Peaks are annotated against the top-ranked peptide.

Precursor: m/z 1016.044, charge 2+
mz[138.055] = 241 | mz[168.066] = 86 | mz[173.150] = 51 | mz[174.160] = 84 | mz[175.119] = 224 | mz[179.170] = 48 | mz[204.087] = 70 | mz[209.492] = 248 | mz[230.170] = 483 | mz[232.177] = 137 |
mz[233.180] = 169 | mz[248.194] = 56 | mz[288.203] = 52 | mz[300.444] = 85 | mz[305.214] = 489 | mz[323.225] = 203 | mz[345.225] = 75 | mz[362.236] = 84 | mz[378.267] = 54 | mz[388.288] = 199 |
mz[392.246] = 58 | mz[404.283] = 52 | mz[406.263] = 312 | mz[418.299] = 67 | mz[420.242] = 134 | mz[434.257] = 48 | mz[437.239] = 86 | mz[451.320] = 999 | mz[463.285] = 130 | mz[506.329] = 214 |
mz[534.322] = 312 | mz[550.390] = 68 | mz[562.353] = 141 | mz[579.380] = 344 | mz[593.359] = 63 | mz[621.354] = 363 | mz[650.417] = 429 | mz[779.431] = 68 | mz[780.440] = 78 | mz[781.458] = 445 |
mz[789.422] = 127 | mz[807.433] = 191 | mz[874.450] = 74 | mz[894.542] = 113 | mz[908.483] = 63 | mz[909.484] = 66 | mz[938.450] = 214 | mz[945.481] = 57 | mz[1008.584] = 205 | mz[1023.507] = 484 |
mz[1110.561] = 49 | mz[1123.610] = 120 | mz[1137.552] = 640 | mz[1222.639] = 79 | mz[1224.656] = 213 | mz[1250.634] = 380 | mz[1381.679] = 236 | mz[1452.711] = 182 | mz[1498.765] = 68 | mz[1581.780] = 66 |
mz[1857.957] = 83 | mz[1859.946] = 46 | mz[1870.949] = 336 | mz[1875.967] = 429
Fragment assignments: 305.214 -> whole tag | 378.267 -> a1 | 406.263 -> b1 | 451.320 -> y1 | 463.285 -> b2 | 506.329 -> a3 | 534.322 -> b3 | 562.353 -> y2-NH3 | 579.380 -> y2 | 593.359 -> a4 | 621.354 -> b4 | 650.417 -> y3 | 781.458 -> y4 | 789.422 -> b5-H2O | 807.433 -> b5 | 894.542 -> y5 | 908.483 -> b6 | 909.484 -> b6+i | 1008.584 -> y6 | 1023.507 -> b7 | 1123.610 -> y7 | 1137.552 -> b8 | 1222.639 -> a9 | 1224.656 -> y8 | 1250.634 -> b9 | 1381.679 -> b10 | 1452.711 -> b11
Likeliest peptide: (tmtpro)-TGASWTDNIMAQK(tmtpro) (confidence 99%)
Mods: a TMTpro tag on the N-terminus and a TMTpro tag on K13; Chemical formula: C76[13C]14H145N19[15N]4O27S; Theoretical neutral mass: 2030.0752 Da; Share of listed intensity explained: 61%; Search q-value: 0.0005; From protein: Arpin (ARPIN, Q7Z6K5)

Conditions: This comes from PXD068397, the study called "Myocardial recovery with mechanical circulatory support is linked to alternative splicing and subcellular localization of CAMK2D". This sample is of Homo sapiens origin. Enzyme: trypsin. Mass spectrometer used: Q Exactive HF-X. Charge deconvolution was applied to those fragments whose charge was readable.